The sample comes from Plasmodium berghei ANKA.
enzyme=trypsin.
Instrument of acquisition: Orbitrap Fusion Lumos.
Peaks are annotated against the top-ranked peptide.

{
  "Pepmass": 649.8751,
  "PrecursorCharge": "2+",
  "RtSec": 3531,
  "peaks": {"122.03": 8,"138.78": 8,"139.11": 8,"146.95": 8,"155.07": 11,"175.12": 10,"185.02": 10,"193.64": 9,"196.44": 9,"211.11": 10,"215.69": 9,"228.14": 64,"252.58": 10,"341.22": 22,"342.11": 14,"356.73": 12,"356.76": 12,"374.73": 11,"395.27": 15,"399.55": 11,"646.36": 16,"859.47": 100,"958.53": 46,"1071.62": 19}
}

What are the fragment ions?
175.12 (y1), 211.11 (b2-NH3), 228.14 (b2), 341.22 (b3), 646.36 (y5), 859.47 (y7), 958.53 (y8), 1071.62 (y9)

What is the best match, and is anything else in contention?
LNLVNVQTELR
Confidence: very strong

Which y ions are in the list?
y1, y5, y7, y8 and y9.

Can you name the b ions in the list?
b2 and b3.

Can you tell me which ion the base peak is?
The signal at m/z 859.47 corresponds to y7, namely the last 7 residues (NVQTELR), charge 1+.